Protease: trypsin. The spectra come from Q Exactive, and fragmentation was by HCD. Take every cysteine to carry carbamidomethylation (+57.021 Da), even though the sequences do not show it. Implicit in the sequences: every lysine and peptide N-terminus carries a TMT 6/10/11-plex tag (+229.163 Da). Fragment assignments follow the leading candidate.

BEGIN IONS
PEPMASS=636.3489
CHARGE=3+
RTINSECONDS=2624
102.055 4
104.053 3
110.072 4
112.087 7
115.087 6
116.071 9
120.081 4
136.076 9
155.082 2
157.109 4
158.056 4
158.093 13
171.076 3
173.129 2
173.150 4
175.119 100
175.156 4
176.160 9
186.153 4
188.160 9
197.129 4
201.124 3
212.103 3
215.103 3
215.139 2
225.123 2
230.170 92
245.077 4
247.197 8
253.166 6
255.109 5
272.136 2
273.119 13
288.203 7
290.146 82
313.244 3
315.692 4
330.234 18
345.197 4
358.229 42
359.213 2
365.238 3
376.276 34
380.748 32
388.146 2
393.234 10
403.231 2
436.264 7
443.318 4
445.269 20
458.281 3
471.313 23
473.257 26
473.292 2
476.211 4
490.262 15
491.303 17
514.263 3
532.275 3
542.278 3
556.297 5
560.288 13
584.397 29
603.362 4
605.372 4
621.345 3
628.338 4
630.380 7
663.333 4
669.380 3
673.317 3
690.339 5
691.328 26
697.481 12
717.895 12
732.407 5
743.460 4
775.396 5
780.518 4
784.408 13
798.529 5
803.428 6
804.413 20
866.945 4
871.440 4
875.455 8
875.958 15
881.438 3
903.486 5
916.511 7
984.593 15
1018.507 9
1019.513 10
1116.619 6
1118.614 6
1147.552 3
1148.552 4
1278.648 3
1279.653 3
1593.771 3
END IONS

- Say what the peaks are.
  whole tag: 230.170
b1: 358.229
y1: 376.276
y4++: 380.748
b2: 473.257
b4: 691.328
b5: 804.413
y5++: 445.269
a1: 330.234
y2: 491.303
b3: 560.288
y10++: 717.895
b7 M+1: 1019.513
b7: 1018.507
y3-NH3: 630.380
immonium R-NH3: 112.087
y5-H2O++: 436.264
b6: 903.486
a4: 663.333
immonium E: 102.055
y3-NH3++: 315.692
y4-NH3: 743.460
b8 M+1: 1148.552
b8: 1147.552
immonium M: 104.053
b3-H2O: 542.278
b4-H2O: 673.317
int. DELR: 514.263
y2-H2O: 473.292

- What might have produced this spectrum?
  QDSMLVDELRDK - 0.99

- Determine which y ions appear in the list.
  y1, y2, y4, y5 and y10.

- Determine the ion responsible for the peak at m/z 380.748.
  The peak at m/z 380.748 is assigned to y4++, which represents the last 4 residues (LRDK), charge 2+.

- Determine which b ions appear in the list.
  b1, b2, b3, b4, b5, b6, b7 and b8.

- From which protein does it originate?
  Eosinophil peroxidase (Epx, P49290), residues 533 to 544.